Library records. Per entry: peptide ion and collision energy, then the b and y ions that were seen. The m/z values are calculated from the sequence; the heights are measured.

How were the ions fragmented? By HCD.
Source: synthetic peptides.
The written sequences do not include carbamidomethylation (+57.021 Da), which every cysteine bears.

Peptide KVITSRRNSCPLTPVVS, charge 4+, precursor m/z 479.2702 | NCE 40
106.050;100 y(1)
205.118;44 y(2)
228.171;7 b(2)
401.552;25 b(10)+++
433.903;33 b(11)+++
471.598;33 b(12)+++
505.280;14 b(13)+++
537.631;6 b(14)+++
601.825;40 b(10)++
650.351;11 b(11)++
706.893;66 b(12)++
757.417;82 b(13)++
805.943;8 b(14)++
855.478;11 b(15)++

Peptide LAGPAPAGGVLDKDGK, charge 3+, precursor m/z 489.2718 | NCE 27
147.113;1 y(1)
185.128;28 b(2)
204.134;12 y(2)
242.150;7 b(3)
319.161;2 y(3)
338.187;2 y(6)++
339.203;1 b(4)
387.721;1 y(7)++
410.240;2 b(5)
416.232;1 y(8)++
444.743;2 y(9)++
447.256;4 y(4)
480.261;2 y(10)++
528.788;81 y(11)++
562.283;4 y(5)
564.306;17 y(12)++
578.330;1 b(7)
612.833;21 y(13)++
631.841;1 b(14)++
635.351;1 b(8)
641.344;100 y(14)++
675.367;6 y(6)
676.862;45 y(15)++
692.373;2 b(9)
774.436;1 y(7)
791.441;1 b(10)
831.457;2 y(8)
888.479;6 y(9)
959.516;3 y(10)
1056.568;18 y(11)
1127.605;2 y(12)

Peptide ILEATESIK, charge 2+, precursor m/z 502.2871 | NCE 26
147.113;1 y(1)
227.175;31 b(2)
260.197;1 y(2)
347.229;3 y(3)
356.218;4 b(3)
389.203;1 y(7)++
427.255;1 b(4)
445.745;4 y(8)++
476.271;2 y(4)
528.303;1 b(5)
577.319;6 y(5)
648.356;20 y(6)
777.399;100 y(7)
890.483;26 y(8)

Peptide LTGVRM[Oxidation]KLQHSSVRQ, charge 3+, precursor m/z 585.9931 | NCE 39
147.076;23 y(1)
215.139;17 b(2)
303.178;6 y(2)
357.188;27 y(6)++
402.246;9 y(3)
458.276;6 b(8)++
489.278;32 y(4)
522.305;14 b(9)++
527.330;5 b(5)
576.310;100 y(5)
713.369;74 y(6)
771.420;4 y(13)++
802.460;6 b(7)
821.944;5 y(14)++
841.427;23 y(7)
954.512;7 y(8)

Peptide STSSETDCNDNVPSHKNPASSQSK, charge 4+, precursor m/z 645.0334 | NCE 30
147.113;2 y(1)
189.087;33 b(2)
234.145;4 y(2)
276.119;1 b(3)
352.682;7 y(7)++
362.203;1 y(3)
409.704;1 y(8)++
423.218;10 y(12)+++
449.235;3 y(4)
473.751;2 y(9)++
492.194;3 b(5)
536.267;10 y(5)
542.281;8 y(10)++
585.797;5 y(11)++
607.305;2 y(6)
623.955;6 y(17)+++
634.323;100 y(12)++
662.297;6 y(18)+++
683.857;9 y(13)++
695.980;13 y(19)+++
704.357;15 y(7)
738.994;6 y(20)+++
740.879;15 y(14)++
768.005;5 y(21)+++
797.016;13 y(22)+++
798.392;11 y(15)++
818.400;7 y(8)
855.414;11 y(16)++
935.429;9 y(17)++
946.495;3 y(9)
992.943;11 y(18)++
1043.466;10 y(19)++
1097.369;2 b(10)
1107.988;3 y(20)++
1211.412;1 b(11)
1267.639;3 y(12)

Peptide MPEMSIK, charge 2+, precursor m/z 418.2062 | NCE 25
147.113;5 y(1)
229.101;2 b(2)
260.197;1 y(2)
347.229;4 y(3)
352.686;80 y(6)++
358.143;4 b(3)
478.269;8 y(4)
489.184;1 b(4)
576.216;1 b(5)
607.312;16 y(5)
689.300;1 b(6)
704.365;100 y(6)

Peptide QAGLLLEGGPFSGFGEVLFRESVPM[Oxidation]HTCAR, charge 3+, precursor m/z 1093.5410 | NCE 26
175.119;9 y(1)
200.103;11 b(2)
257.124;16 b(3)
370.208;36 b(4)
483.293;22 b(5)
596.377;13 b(6)
602.266;6 y(10)++
680.316;4 y(11)++
725.419;13 b(7)
753.851;6 y(12)++
782.441;4 b(8)
839.462;8 b(9)
888.381;7 y(7)
952.959;6 y(16)++
1055.004;16 y(18)++
1083.583;5 b(11)
1098.520;10 y(19)++
1220.580;41 y(21)++
1249.091;30 y(22)++
1277.602;100 y(23)++
1342.123;66 y(24)++
1398.665;56 y(25)++
1455.207;36 y(26)++
1540.260;14 y(28)++
1575.779;6 y(29)++

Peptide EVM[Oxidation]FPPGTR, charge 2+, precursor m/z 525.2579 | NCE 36
175.119;24 y(1)
215.624;2 y(4)++
229.118;5 b(2)
264.150;12 y(5)++
333.188;4 y(3)
376.154;7 b(3)
430.241;32 y(4)
527.294;100 y(5)
674.362;36 y(6)
821.397;7 y(7)

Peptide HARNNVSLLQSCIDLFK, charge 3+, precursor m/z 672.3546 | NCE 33
147.113;25 y(1)
209.103;4 b(2)
294.181;26 y(2)
297.149;22 b(5)++
346.683;37 b(6)++
390.199;100 b(7)++
398.207;3 y(6)++
407.265;17 y(3)
446.741;67 b(8)++
503.283;22 b(9)++
522.292;22 y(4)
562.294;3 y(9)++
567.312;15 b(10)++
593.290;14 b(5)
610.828;2 b(11)++
635.376;10 y(5)
692.359;12 b(6)
779.391;30 b(7)
795.407;15 y(6)
804.899;17 b(14)++
882.439;53 y(7)
892.475;45 b(8)
939.499;4 y(16)++
1005.559;25 b(9)
1010.498;35 y(8)
1123.582;23 y(9)
1133.617;4 b(10)
1236.666;3 y(10)

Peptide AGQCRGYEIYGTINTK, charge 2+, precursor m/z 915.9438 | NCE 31
147.113;24 y(1)
248.160;65 y(2)
257.124;3 b(3)
362.203;100 y(3)
461.695;6 b(8)++
475.287;35 y(4)
518.237;8 b(9)++
573.256;13 b(5)
576.335;14 y(5)
599.769;10 b(10)++
628.280;12 b(11)++
630.278;3 b(6)
633.357;36 y(6)
678.804;18 b(12)++
735.346;3 b(13)++
787.885;2 y(13)++
792.367;8 b(14)++
793.341;15 b(7)
796.420;36 y(7)
842.891;10 b(15)++
851.914;2 y(14)++
880.425;3 y(15)++
909.504;15 y(8)
922.384;66 b(8)
1035.468;78 b(9)
1038.547;5 y(9)
1198.531;50 b(10)
1255.552;20 b(11)
1258.631;3 y(11)
1356.600;38 b(12)
1469.684;47 b(13)
1583.727;18 b(14)
1684.775;5 b(15)

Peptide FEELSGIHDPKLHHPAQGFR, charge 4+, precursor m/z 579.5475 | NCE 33
175.119;8 y(1)
277.118;41 b(2)
338.182;18 y(6)++
379.209;2 y(3)
406.161;13 b(3)
406.712;15 y(7)++
429.907;16 y(11)+++
475.241;9 y(8)++
507.267;8 y(4)
513.936;12 y(13)+++
531.783;3 y(9)++
551.630;4 y(14)+++
570.638;9 y(15)+++
578.305;9 y(5)
579.962;7 b(15)+++
595.831;3 y(10)++
599.648;33 y(16)+++
637.343;24 y(17)+++
644.357;63 y(11)++
675.357;100 y(6)
680.357;37 y(18)+++
683.854;3 b(12)++
701.871;10 y(12)++
723.371;17 y(19)+++
770.400;21 y(13)++
812.416;15 y(7)
820.913;3 b(14)++
826.942;2 y(14)++
855.453;7 y(15)++
898.969;13 y(16)++
949.475;6 y(8)
1028.468;3 b(9)
1287.707;3 y(11)